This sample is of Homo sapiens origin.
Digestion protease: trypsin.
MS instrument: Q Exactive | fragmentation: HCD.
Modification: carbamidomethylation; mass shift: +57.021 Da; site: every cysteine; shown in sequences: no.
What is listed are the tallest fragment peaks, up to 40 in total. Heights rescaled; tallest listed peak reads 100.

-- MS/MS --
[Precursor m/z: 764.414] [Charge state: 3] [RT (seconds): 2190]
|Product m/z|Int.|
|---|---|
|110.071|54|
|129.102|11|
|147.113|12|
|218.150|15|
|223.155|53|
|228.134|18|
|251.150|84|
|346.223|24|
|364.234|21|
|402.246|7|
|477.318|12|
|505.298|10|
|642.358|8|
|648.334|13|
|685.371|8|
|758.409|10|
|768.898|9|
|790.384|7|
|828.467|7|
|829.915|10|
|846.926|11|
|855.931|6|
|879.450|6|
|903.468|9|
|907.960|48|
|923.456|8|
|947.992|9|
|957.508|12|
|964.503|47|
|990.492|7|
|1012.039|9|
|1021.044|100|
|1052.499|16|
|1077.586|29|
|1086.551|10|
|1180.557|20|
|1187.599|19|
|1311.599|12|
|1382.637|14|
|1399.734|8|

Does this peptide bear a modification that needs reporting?
Modifications to report: none.

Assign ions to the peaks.
y(1) +K = 147.113, y(2) +A = 218.150, y(5) +SSI = 505.298, y(6) +H = 642.358, y(13)^2 = 685.371, y(16)^2 +SSD = 829.915, y(17)^2 +V = 879.450, y(18)^2 +G = 907.960, y(19)^2 +I = 964.503, y(20)^2 +L = 1021.044, y(21)^2 +L = 1077.586, b(2) +HL = 251.150, b(3) +L = 364.234, b(4) +I = 477.318, b(15)^2 = 768.898, y(1)-H2O = 129.102, y(20)-H2O^2 = 1012.039, b(3)-H2O = 346.223, a(2) = 223.155, parent-H2O^3 = 758.409, imm H = 110.071

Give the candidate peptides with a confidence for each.
HLLIGVSSDRGLCGAIHSSIAK (confident, 99%)

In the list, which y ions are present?
y1, y2, y5, y6, y13, y16, y17, y18, y19, y20 and y21.